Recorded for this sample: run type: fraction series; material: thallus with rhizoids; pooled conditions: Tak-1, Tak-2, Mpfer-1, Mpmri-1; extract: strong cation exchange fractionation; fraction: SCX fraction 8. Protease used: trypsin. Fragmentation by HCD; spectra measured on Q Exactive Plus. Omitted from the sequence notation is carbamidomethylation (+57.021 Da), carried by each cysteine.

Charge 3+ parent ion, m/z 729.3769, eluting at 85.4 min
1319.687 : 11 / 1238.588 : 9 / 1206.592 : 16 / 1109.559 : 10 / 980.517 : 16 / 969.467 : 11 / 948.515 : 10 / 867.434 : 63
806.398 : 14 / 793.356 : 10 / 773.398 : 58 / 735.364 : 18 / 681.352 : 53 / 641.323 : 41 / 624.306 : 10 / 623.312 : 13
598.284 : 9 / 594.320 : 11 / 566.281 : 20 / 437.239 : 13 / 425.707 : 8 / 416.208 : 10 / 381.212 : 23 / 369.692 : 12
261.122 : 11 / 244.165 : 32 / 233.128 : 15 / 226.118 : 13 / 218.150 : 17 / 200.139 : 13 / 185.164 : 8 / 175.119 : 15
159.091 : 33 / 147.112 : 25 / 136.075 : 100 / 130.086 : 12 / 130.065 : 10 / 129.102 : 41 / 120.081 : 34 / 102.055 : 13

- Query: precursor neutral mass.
  Computed: 2185.109 Da. Method: (m/z − 1.00728) × 3.

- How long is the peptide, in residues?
  19 residues.

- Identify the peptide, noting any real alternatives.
  AKESPQPPLEELWSNVYAK
P(correct): 0.99

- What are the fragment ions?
  imm(Y) (136.075), y7 (867.434), y13^2+ (773.398), y6 (681.352), y1-18 (129.102), b6 (641.323), imm(W) (159.091), y1 (147.112), y3 (381.212), internal PPLEE (566.281), y2 (218.150), y8 (980.517), b11 (1206.592), internal PQ (226.118), b2 (200.139), imm(E) (102.055), internal PPLE (437.239), b6-18 (623.312), b7^2+ (369.692), y1-17 (130.086), y5 (594.320), b12 (1319.687), b6-17 (624.306), y9 (1109.559), b9 (948.515), b4 (416.208), y10 (1238.588), y7-17^2+ (425.707)

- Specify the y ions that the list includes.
  y1, y2, y3, y5, y6, y7, y8, y9, y10 and y13.